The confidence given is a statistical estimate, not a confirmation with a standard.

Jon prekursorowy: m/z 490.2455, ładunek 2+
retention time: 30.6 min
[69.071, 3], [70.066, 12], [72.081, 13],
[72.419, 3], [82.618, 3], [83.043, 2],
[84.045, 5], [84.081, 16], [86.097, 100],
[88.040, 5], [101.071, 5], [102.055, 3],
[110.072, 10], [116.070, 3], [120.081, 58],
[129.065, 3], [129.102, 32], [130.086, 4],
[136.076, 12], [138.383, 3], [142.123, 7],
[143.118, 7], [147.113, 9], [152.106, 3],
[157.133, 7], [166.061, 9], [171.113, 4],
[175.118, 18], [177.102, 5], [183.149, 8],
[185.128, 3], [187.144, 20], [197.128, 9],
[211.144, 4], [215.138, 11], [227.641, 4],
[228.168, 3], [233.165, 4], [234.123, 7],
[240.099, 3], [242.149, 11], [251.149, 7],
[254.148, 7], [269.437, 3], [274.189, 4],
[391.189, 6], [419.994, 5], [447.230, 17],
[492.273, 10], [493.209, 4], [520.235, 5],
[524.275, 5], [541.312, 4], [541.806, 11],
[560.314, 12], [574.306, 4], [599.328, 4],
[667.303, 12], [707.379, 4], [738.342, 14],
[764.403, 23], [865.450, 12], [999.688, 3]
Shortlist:
1) AGLAFESER	99%
Modified residues: none; Molecular formula: C42H66N12O15; Calculated mass: 978.4771 Da; Precursor mass error: -0.6 ppm; Intensity explained: 38%; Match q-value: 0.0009; Protein match: 6-phosphogluconate dehydrogenase NADP-binding domain-containing protein (ASPBRDRAFT_45500, A0A1L9UEX3); Organism: Aspergillus brasiliensis; Neutral mass: 978.476 Da
Assigned peaks:
  84.045 E-H2O immonium
  86.097 L/I immonium
  101.071 a2
  102.055 E immonium
  120.081 F immonium
  129.065 b2
  175.118 y1
  242.149 b3
  391.189 y3
  520.235 y4
  667.303 y5
  738.342 y6

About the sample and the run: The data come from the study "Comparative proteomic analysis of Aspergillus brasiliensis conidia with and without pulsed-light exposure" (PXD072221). The origin of the sample is Aspergillus brasiliensis CBS 101740. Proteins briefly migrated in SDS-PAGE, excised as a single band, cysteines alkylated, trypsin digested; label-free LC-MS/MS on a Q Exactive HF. The sample: strain: CBS 101740; material: conidia; treatment: pulsed light; dose: 1.24 J/cm2. The sample was digested using trypsin. The mass spectrometer was Q Exactive HF.